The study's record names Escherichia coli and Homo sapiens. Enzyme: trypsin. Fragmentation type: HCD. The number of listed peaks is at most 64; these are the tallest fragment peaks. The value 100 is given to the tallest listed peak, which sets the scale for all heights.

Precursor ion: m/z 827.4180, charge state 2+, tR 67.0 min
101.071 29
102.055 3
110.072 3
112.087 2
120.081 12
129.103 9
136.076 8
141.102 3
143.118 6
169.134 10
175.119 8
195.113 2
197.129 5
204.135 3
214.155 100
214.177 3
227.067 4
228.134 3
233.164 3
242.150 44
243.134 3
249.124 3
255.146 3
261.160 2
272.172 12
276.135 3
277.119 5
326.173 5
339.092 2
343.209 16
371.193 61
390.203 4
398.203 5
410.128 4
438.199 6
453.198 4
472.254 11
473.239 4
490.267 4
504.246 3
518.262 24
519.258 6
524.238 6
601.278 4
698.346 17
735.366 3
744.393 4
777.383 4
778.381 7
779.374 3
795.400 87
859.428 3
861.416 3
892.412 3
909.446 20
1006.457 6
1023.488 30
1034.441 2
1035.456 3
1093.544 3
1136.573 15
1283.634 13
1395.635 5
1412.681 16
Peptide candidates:
1. [Carbamidomethyl]-AIEFLNNPPEEAPR | leaning
Observed mass: 1652.821 Da
Fragment annotation:
a2	214.155
y7	795.400
b3	371.193
b2	242.150
y9	1023.488
a1	101.071
b4	518.262
y8	909.446
y6	698.346
y3	343.209
y12	1412.681
y10	1136.573
y11	1283.634
y2	272.172
immonium F	120.081
y4	472.254
y1	175.119
y7-NH3	778.381
y9-NH3	1006.457
int. NPPE	438.199
int. PPEEA	524.238
int. EF	277.119
y7++	398.203
int. PPEE	453.198
int. IEF	390.203
y7-H2O	777.383
a4	490.267
int. EF-CO	249.124
immonium E	102.055
y2-NH3	255.146
int. LN	228.134
int. FL-CO	233.164
int. IE	243.134
b7	859.428
y8-NH3	892.412
int. EFLN	504.246
int. FL	261.160
immonium R-NH3	112.087
int. PP	195.113